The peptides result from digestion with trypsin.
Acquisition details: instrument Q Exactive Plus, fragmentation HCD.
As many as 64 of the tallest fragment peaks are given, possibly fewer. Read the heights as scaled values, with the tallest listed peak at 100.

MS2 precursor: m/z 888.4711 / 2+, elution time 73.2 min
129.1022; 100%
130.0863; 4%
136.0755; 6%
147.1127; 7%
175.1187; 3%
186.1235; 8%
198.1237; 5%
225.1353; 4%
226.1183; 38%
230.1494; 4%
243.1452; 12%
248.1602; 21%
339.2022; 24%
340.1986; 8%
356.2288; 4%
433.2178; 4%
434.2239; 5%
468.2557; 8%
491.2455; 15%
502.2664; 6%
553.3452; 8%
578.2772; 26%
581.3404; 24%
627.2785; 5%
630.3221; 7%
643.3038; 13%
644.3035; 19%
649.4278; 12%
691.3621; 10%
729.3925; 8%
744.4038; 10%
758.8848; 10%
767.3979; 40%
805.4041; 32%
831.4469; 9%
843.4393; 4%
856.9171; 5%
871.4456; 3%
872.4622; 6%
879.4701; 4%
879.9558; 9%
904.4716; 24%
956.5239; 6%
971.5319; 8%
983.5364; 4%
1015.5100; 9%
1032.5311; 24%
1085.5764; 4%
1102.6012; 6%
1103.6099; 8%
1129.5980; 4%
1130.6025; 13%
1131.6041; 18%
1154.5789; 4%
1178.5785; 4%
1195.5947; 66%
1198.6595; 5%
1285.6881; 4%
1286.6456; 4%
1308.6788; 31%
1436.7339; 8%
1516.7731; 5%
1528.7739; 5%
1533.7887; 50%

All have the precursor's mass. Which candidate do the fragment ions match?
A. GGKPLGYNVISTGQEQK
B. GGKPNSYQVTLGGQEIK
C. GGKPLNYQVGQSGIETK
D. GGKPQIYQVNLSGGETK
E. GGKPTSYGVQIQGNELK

D: GGKPQIYQVNLSGGETK. Looking at matched b and y ions, we get 7 for A, 10 for B, 10 for C, 26 for D and 9 for E.

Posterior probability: 0.99
Fragment ions:
y1 147.1127
y2 248.1602
y4 434.2239
y5 491.2455
y6 578.2772
y7 691.3621
y8 805.4041
y9 904.4716
y10 1032.5311
y11 1195.5947
y12 1308.6788
y13 1436.7339
y14 1533.7887
y14++ 767.3979
y15++ 831.4469
b3 243.1452
b4 340.1986
b5 468.2557
b6 581.3404
b7 744.4038
b8 872.4622
b9 971.5319
b10 1085.5764
b11 1198.6595
b12 1285.6881
b15 1528.7739
y1-H2O 129.1022
y1-NH3 130.0863
y2-H2O 230.1494
y10-NH3 1015.5100
y11-NH3 1178.5785
y14-NH3 1516.7731
y14-NH3++ 758.8848
b3-H2O 225.1353
b3-NH3 226.1183
a6 553.3452
parent-H2O++ 879.4701
parent-NH3++ 879.9558
internal GK 186.1235
internal PQI 339.2022
internal PQIY 502.2664
internal PQIYQ 630.3221
internal PQIYQV 729.3925
Y immonium 136.0755